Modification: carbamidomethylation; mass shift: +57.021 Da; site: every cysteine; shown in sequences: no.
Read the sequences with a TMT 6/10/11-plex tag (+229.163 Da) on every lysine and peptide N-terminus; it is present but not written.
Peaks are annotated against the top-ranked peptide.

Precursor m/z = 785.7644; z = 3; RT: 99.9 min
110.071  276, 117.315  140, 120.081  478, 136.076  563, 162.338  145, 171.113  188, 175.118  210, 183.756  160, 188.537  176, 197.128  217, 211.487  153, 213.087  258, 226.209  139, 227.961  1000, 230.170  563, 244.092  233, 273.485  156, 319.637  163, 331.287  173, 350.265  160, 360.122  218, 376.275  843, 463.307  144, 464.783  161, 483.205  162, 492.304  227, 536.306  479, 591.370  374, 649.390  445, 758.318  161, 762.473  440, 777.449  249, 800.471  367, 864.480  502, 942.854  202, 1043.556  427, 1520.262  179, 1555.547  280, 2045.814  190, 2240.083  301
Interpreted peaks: 376.275: y1+ | 536.306: y2+ | 649.390: y3+ | 762.473: y4+ | 492.304: b2+ | 591.370: b3+ | 777.449: b4+ | 864.480: b5+ | 360.122: internal PDM[+15.9949] | 136.076: Imm-Y | 230.170: cleaved tag
ID: YVVWSPDM[+15.9949]SLVALLCK (prob. 99%)
PTMs: oxidation on M8; Chemical formula: C103[13C]8H177N21[15N]2O28S2; Calculated mass: 2354.2784 Da; Precursor mass error: -3.0 ppm; Matched intensity: 41%; Backbone bonds with an ion: 8 of 15; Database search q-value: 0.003; Protein match: Coatomer subunit alpha (alphaCOP, O77285); Residues: 492-507; Organism: Drosophila melanogaster; Neutral mass: 2354.271 Da

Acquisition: The sample derives from Drosophila melanogaster. The sample: material: embryos; time: 18-24 h after egg laying; extract: anti-HA immunoprecipitation; mixed conditions: BRWD3-HA IP and Oregon-R control IP, 3 replicates each. Enzymatic digestion was performed using trypsin. Instrument: Orbitrap Fusion, HCD.